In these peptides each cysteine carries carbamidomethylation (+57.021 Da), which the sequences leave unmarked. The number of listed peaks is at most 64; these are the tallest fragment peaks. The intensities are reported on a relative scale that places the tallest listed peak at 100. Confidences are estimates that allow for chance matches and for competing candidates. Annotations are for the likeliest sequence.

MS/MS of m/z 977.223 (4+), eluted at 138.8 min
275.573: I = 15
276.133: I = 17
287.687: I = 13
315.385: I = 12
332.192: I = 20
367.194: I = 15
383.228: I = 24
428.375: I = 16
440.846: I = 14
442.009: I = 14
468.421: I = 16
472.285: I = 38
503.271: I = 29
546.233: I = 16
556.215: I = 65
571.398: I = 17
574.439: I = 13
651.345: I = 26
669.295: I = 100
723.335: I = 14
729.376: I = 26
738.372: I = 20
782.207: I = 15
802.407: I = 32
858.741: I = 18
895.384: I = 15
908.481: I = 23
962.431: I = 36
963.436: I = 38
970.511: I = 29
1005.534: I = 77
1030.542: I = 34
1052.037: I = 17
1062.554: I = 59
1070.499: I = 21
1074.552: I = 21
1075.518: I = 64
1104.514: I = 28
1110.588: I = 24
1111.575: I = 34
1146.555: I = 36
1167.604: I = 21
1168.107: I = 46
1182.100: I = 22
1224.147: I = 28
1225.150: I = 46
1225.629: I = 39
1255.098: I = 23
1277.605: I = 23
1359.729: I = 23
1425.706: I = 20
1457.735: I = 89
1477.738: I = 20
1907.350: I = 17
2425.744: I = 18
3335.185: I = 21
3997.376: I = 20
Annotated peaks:
332.19  y3
503.27  y10 2+
556.22  b5
651.35  y6
669.30  b6
738.37  y7
895.38  b8
908.48  y9
1005.53  y10
1062.55  y11
1104.51  b20-H2O 2+
1225.63  y12
1255.10  b23 2+
Candidates, best first:
  YN[Ammonia-loss]GTHIPESPLQFYVNHASSPSVTAYGPGLSYGVANK [35%]
  something else [65%]
Precursor neutral mass: 3904.863 Da

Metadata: Source species: Sparus aurata. Experimental condition: material: skin mucus; treatment: hypoxia. Proteolysis was carried out with trypsin. Mass spectrometer used: Q Exactive.